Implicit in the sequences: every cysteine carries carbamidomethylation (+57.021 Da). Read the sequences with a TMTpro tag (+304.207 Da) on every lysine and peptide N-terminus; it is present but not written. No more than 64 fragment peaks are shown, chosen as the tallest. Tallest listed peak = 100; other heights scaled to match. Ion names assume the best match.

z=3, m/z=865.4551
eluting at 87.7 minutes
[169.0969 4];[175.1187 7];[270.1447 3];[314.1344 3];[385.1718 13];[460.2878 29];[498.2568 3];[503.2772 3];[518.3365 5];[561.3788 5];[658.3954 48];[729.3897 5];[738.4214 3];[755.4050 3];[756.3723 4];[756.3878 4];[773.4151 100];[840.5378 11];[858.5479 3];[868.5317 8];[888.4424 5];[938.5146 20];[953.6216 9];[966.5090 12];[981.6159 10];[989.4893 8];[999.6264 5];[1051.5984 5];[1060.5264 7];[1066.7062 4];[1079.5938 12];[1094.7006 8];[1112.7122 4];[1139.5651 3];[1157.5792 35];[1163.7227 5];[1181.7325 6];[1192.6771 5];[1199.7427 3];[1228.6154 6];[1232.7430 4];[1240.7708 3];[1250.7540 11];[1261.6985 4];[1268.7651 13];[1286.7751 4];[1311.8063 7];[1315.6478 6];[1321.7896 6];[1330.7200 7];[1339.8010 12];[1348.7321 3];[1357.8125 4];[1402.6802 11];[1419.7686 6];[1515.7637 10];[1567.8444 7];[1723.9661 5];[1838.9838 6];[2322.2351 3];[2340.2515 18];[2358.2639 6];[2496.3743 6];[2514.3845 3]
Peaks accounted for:
175.12 → y1
460.29 → y4
773.42 → y7
888.44 → y8
989.49 → y9
1060.53 → y10
1157.58 → y11
1228.62 → y12
1315.65 → y13
1402.68 → y14
1515.76 → y15
1838.98 → y18
518.34 → b2
756.37 → b4
966.51 → b6
1079.59 → b7
1192.68 → b8
755.41 → y7-H2O
756.39 → y7-NH3
1139.57 → y11-H2O
658.40 → b4-H3PO4
868.53 → b6-H3PO4
981.62 → b7-H3PO4
1094.70 → b8-H3PO4
1181.73 → b9-H3PO4
1261.70 → b9-H2O
1268.77 → b10-H3PO4
1348.73 → b10-H2O
1339.80 → b11-H3PO4
1419.77 → b11-H2O
1723.97 → b15-H3PO4
561.38 → a3
938.51 → a6
1051.60 → a7
169.10 → int. AP
270.14 → int. PAT
314.13 → int. TDP
385.17 → int. PATD
498.26 → int. PTDAI
Peptide matches:
1) GRAS[Phospho]PLLLSSAPATDPTDAITR | 99%
PTMs: phosphorylation on S4
Calculated monoisotopic mass: 2593.3437 Da
Share of listed intensity explained: 76%
From protein: DISP complex protein LRCH3 (Lrch3, Q8BVU0)
Location: 622-643
Organism: Mus musculus

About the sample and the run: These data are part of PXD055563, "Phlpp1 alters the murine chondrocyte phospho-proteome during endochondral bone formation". Sample organism: Mus musculus. Experimental condition: material: chondrocytes; extract: phosphopeptide enriched (Fe-NTA); fraction: 09. Digestion: trypsin. Measured on Orbitrap Fusion Lumos.